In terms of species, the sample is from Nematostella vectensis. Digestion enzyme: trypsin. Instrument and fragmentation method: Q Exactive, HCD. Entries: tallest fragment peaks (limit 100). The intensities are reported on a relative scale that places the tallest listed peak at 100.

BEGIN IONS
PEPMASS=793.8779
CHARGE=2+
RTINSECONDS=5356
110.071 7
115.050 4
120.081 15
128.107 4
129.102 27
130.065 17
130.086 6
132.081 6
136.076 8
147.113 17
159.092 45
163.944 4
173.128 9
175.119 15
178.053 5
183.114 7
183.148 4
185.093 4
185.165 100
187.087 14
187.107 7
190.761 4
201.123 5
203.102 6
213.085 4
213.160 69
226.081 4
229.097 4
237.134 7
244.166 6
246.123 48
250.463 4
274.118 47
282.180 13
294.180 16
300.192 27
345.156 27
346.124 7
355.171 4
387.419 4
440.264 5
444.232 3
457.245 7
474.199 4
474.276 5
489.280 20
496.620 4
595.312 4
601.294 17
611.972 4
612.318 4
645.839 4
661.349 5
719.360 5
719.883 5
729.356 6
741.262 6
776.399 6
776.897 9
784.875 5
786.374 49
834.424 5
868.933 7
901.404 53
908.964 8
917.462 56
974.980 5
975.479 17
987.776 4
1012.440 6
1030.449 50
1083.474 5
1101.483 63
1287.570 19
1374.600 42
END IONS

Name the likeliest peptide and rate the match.
* IVSWAEN(+0.98)GQGSYFK: 99%

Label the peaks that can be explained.
120.081: immonium F, 129.102: y1-H2O, 130.086: y1-NH3, 136.076: immonium Y, 147.113: y1, 159.092: immonium W, 185.165: a2, 187.107: internal VS, 213.160: b2, 246.123: internal SW-CO, 274.118: internal SW, 282.180: b3-H2O, 294.180: y2, 300.192: b3, 345.156: internal SWA, 457.245: y3, 474.199: internal SWAE, 601.294: y5, 729.356: y6, 784.875: prec-H2O++, 786.374: y7, 901.404: y8, 1012.440: y9-H2O, 1030.449: y9, 1083.474: y10-H2O, 1101.483: y10, 1287.570: y11, 1374.600: y12

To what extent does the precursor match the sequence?
m/z calculated: 793.8779. Resulting error: 0.0 ppm.

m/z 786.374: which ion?
The identity of the m/z 786.374 peak is y7: the last 7 residues (GQGSYFK), charge 1+.

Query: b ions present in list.
b2 and b3.

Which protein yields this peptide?
Actin-interacting protein 1 (NEMVEDRAFT_v1g164461, A7RZB4), residues 348 to 361.